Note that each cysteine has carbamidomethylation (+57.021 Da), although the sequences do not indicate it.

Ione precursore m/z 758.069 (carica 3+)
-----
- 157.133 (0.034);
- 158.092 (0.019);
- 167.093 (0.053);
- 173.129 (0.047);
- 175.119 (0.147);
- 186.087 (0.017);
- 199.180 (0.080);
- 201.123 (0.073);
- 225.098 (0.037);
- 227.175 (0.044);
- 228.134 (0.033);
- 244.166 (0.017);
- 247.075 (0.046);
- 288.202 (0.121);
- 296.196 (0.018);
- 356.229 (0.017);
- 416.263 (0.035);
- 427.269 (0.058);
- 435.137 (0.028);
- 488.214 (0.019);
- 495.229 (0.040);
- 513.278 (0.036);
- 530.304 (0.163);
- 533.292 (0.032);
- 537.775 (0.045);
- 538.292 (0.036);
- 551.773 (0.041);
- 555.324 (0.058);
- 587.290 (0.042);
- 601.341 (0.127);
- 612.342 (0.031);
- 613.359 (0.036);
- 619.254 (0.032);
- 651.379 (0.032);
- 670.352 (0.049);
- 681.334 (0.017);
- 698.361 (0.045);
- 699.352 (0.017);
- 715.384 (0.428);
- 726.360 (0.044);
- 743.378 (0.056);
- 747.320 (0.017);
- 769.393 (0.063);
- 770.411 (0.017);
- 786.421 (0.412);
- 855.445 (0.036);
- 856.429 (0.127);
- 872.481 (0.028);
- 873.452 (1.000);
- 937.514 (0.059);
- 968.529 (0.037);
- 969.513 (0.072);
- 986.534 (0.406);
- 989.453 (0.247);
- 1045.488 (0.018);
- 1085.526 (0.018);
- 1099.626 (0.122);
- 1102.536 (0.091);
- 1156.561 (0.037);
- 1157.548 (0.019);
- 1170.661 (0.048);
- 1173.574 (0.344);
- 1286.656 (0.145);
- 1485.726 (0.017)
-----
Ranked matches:
  KNLAQGMMDLALLSANANQLR, 0.99
Mods: none; Calculated monoisotopic mass: 2271.1828 Da; Explained intensity: 85%; Bonds covered: 16 of 20; Neutral mass: 2271.185 Da; Order taken from the database: K1-L3, M7-D9
Assignments: {"y1-NH3": 158.092, "internal LS-CO": 173.129, "y1": 175.119, "internal QG": 186.087, "internal LL-CO": 199.180, "internal LS": 201.123, "internal LL": 227.175, "internal NL": 228.134, "internal MD": 247.075, "y2": 288.202, "b3": 356.229, "y3": 416.263, "b4": 427.269, "internal GMMD": 435.137, "b9++": 495.229, "y4-NH3": 513.278, "y4": 530.304, "b5-NH3": 538.292, "b10++": 551.773, "b5": 555.324, "b11++": 587.290, "y5": 601.341, "b6": 612.342, "y6-NH3": 698.361, "y6": 715.384, "b7-NH3": 726.360, "y7-NH3": 769.393, "b15-H2O++": 770.411, "y7": 786.421, "y8-H2O": 855.445, "y8": 873.452, "y9-H2O": 968.529, "y9-NH3": 969.513, "y9": 986.534, "b9": 989.453, "y10": 1099.626, "b10": 1102.536, "y11": 1170.661, "b11": 1173.574, "b12": 1286.656}

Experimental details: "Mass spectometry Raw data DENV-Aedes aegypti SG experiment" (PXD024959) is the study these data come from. The study's record names Aedes aegypti and Dengue virus. Peptides were produced with trypsin as the protease.